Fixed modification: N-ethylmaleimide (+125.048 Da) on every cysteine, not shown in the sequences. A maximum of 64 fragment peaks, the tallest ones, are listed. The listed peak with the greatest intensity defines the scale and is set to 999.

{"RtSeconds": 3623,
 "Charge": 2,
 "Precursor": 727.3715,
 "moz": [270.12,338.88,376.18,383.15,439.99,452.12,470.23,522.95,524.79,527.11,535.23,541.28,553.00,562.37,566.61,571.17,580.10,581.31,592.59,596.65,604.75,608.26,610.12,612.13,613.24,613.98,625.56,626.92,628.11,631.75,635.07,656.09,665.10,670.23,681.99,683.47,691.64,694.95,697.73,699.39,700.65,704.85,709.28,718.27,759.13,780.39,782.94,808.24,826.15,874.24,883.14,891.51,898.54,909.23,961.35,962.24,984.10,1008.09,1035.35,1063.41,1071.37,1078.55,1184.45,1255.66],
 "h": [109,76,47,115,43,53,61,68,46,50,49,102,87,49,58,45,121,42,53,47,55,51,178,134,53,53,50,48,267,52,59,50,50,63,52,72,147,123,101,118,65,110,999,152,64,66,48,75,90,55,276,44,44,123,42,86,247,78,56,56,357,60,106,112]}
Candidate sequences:
#1 VVALSTGDMGFSAAK (0.98)
Modified residues: none
Chemical formula: C63H104N16O21S
Monoisotopic mass: 1452.7283 Da
Precursor mass error: +0.1 ppm
Share of listed intensity explained: 42%
Backbone bonds with an ion: 9 of 14
Residues whose order the peaks leave open: D8-M9, S12-K15
Annotation: 270.12 (b3), 376.18 (y4), 383.15 (b4), 452.12 (b5-H2O), 470.23 (b5), 522.95 (y5), 553.00 (b6-H2O), 571.17 (b6), 580.10 (y6), 592.59 (y12++), 610.12 (b7-H2O), 628.11 (b7 or y13++), 718.27 (precursor-H2O++), 808.24 (y8-H2O), 826.15 (y8), 874.24 (b9), 883.14 (y9), 984.10 (y10), 1071.37 (y11), 1078.55 (b11), 1184.45 (y12), 1255.66 (y13)

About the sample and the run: Protein cleavage by trypsin. Instrument: Orbitrap Fusion Lumos, CID. Fragment tolerance: 0.5 m/z.